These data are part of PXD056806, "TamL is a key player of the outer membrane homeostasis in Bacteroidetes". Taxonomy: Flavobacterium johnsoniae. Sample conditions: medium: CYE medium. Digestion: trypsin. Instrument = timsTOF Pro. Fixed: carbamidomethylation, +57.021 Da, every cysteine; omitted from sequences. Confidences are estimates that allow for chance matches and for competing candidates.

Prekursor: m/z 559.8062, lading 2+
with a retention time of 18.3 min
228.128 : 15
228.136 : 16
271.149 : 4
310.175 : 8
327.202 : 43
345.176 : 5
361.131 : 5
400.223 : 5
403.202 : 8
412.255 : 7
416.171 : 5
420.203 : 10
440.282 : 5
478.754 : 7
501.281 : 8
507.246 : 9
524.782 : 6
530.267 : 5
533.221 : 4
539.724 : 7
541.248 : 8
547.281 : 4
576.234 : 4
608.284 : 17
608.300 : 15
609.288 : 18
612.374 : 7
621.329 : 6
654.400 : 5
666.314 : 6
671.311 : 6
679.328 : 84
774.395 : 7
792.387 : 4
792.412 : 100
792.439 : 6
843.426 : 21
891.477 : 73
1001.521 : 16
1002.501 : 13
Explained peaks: 420.203 [y4], 507.246 [y5 +S], 608.284 [y6 +T], 679.328 [y7 +A], 792.412 [y8 +I], 891.477 [y9 +V], 228.136 [b2 +VQ], 327.202 [b3 +V], 440.282 [b4 +I], 612.374 [b6 +AT], 345.176 [y3-18], 774.395 [y8-18], 1001.521 [y10-18], 1002.501 [y10-17], 310.175 [b3-17], 412.255 [internal QVIA]
Best match: VQVIATSGSEK
How sure: secure
Modified residues: none | Formula: C47H83N13O18 | Precursor mass error: -0.0 ppm | Bonds covered: 6 of 10 | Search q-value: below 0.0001 | Stretches of unproven order: V1-Q2, G8-K11